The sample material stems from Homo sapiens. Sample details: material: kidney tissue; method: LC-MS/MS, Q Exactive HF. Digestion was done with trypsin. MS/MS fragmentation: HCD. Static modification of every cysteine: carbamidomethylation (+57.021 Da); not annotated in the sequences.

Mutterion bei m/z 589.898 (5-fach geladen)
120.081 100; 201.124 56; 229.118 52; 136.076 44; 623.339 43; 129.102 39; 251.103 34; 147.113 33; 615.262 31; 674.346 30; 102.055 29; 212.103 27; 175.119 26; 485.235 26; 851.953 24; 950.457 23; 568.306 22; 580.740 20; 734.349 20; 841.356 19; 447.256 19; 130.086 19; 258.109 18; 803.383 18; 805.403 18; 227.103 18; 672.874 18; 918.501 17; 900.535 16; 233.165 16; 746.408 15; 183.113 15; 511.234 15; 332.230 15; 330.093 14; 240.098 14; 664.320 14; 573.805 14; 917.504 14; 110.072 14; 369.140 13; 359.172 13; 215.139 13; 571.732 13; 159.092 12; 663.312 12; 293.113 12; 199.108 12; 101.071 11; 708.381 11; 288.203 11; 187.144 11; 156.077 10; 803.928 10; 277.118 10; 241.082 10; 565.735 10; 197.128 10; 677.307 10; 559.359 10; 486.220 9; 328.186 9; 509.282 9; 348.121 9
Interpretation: VEEQEPELTSTPNFVVEVIKN[+0.9840]DDGKK
Confidence in the match: 0.99
Also possible: none
Modifications: deamidation on N21
Formula: C128H205N31O48
Calculated monoisotopic mass: 2944.4553 Da
Intensity explained: 59%
Backbone bonds with an ion: 15 of 25
Protein: Complement component 1 Q subcomponent-binding protein, mitochondrial (C1QBP, Q07021)
Taxon: Homo sapiens
Neutral mass: 2944.454 Da
Identified fragments: 101.071 is immonium Q; 102.055 is immonium E; 120.081 is immonium F; 129.102 is y1-18; 130.086 is y1-17; 147.113 is y1; 187.144 is int. LT-28; 197.128 is int. LT-18; 199.108 is int. TP; 201.124 is a2; 212.103 is int. PN; 215.139 is int. LT; 227.103 is int. EP; 229.118 is b2; 240.098 is int. EQ-18; 258.109 is int. EQ; 328.186 is int. VVE; 332.230 is y3; 359.172 is int. PNF; 447.256 is y4; 486.220 is b4; 509.282 is y9^2; 568.306 is y15^3; 573.805 is y10^2; 615.262 is b5; 623.339 is y11^2; 672.874 is y12^2; 677.307 is y6; 746.408 is y13^2; 805.403 is y7; 841.356 is b7; 851.953 is y15^2